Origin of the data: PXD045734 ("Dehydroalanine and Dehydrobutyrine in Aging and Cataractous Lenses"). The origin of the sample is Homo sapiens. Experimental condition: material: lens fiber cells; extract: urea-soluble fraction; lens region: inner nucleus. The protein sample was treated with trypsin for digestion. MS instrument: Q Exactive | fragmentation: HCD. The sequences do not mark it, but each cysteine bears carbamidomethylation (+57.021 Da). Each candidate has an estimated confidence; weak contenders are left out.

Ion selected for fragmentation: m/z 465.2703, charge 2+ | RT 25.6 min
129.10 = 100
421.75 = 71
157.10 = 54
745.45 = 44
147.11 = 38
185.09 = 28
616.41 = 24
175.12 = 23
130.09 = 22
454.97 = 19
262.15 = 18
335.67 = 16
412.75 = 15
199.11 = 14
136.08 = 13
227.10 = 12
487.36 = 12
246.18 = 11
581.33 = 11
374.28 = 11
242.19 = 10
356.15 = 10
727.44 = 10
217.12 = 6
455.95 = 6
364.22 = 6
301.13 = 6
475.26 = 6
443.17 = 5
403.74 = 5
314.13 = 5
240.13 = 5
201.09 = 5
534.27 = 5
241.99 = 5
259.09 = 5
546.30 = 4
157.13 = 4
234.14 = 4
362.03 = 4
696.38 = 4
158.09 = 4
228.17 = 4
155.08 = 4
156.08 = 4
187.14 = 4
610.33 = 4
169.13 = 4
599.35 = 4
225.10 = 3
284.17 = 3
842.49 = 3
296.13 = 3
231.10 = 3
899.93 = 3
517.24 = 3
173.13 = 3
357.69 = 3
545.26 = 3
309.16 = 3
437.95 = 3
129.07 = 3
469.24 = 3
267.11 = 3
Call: SPEELKVK, 99%
Calculated mass: 928.5229 Da; Explained intensity: 69%; Cleavages seen: 7 of 7; Protein: Alpha-crystallin B chain (CRYAB, P02511); Protein positions: 85-92; Organism: Homo sapiens; Precursor neutral mass: 928.526 Da; Peptide ends: one end was not made by the enzyme
Peak annotations: 129.10 is y1-H2O, 130.09 is y1-NH3, 147.11 is y1, 157.10 is a2, 185.09 is b2, 199.11 is PE-CO internal, 227.10 is PE internal, 228.17 is y2-H2O, 231.10 is EE-CO internal, 242.19 is LK internal, 246.18 is y2, 259.09 is EE internal, 296.13 is b3-H2O, 314.13 is b3, 356.15 is PEE internal, 364.22 is y6-H2O++, 374.28 is y3, 412.75 is y7-H2O++, 421.75 is y7++, 443.17 is b4, 487.36 is y4, 616.41 is y5, 727.44 is y6-H2O, 745.45 is y6, 842.49 is y7